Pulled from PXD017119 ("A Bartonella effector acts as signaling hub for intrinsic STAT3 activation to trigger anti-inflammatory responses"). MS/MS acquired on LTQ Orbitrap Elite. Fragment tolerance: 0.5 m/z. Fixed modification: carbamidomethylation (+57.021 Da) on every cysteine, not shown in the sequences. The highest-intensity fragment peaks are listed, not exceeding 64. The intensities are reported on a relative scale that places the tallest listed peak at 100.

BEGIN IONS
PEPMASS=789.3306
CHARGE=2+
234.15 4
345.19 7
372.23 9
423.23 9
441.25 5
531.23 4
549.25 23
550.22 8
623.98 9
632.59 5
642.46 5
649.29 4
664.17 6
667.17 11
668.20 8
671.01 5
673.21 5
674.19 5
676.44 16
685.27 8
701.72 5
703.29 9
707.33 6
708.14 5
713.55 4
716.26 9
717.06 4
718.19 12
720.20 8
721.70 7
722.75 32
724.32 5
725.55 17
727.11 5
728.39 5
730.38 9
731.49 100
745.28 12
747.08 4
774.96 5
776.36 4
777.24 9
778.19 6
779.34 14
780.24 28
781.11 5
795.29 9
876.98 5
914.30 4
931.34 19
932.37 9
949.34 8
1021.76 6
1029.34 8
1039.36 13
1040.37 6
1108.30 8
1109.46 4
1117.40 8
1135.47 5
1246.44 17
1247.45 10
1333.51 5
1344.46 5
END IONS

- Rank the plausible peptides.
  RSKS[Phospho]EDMDSVESK (85%); or RS[Phospho]KSEDMDSVESK (15%)

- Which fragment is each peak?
  - 234.15: y_2
- 345.19: y_3-H2O
- 372.23: b_3
- 441.25: b_4-H3PO4
- 531.23: y_5-H2O
- 549.25: y_5
- 550.22: y_5 13C
- 623.98: b_11-H3PO4 2+
- 685.27: b_6-H3PO4
- 716.26: b_12 2+
- 777.24: y_7-H2O
- 778.19: y_7-H2O 13C
- 780.24: precursor-H2O 2+
- 795.29: y_7
- 914.30: b_7
- 931.34: b_8-H3PO4
- 932.37: b_8-H3PO4 13C
- 1029.34: b_8
- 1039.36: y_9
- 1040.37: y_9 13C
- 1108.30: y_10-H3PO4
- 1109.46: y_10-H3PO4 13C
- 1117.40: b_10-H3PO4
- 1246.44: b_11-H3PO4
- 1247.45: b_11-H3PO4 13C
- 1333.51: b_12-H3PO4
- 1344.46: b_11

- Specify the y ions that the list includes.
  y2, y5, y7 and y9.

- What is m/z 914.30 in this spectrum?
  m/z 914.30 represents b_7, namely the first 7 residues (RSKSEDM), charge 1+.